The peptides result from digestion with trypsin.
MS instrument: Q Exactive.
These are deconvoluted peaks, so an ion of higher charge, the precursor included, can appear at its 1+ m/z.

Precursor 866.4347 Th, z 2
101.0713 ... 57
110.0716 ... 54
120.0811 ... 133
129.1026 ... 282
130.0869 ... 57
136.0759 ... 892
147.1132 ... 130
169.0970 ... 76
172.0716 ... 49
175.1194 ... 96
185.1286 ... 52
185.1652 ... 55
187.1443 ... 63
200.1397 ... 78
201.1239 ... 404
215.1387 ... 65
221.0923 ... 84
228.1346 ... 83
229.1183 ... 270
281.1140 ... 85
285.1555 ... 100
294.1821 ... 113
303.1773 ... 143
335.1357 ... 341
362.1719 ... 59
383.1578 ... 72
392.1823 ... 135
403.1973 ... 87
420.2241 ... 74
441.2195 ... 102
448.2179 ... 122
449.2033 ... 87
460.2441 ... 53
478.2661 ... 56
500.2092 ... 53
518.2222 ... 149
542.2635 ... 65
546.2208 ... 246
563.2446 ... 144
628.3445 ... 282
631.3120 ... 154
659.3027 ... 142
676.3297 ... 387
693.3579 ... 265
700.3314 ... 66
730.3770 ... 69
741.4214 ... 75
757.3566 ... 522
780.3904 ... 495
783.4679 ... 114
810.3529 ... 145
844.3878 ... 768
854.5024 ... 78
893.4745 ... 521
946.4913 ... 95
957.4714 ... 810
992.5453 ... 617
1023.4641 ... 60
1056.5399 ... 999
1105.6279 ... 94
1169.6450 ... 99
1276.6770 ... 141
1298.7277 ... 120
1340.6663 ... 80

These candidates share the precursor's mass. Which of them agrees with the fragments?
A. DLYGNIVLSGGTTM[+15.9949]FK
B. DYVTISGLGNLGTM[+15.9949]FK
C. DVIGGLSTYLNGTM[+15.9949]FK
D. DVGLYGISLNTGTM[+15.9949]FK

A - DLYGNIVLSGGTTM[+15.9949]FK.

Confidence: 99%
Labelled peaks:
Imm-F	120.0811
y1-H2O	129.1026
y1-NH3	130.0869
Imm-Y	136.0759
y1	147.1132
internal GN	172.0716
internal NI-CO	200.1397
a2	201.1239
internal YG	221.0923
internal NI	228.1346
b2	229.1183
internal GNI	285.1555
y2	294.1821
internal YGN	335.1357
b3	392.1823
y3	441.2195
internal LYGN	448.2179
b4	449.2033
y4-CH4SO	478.2661
y4	542.2635
b5-NH3	546.2208
b5	563.2446
b6-NH3	659.3027
b6	676.3297
y7-CH4SO	693.3579
y6	700.3314
y7	757.3566
y8-CH4SO	780.3904
y8	844.3878
y9-CH4SO	893.4745
y9	957.4714
y10-CH4SO	992.5453
y10	1056.5399
y11-CH4SO	1105.6279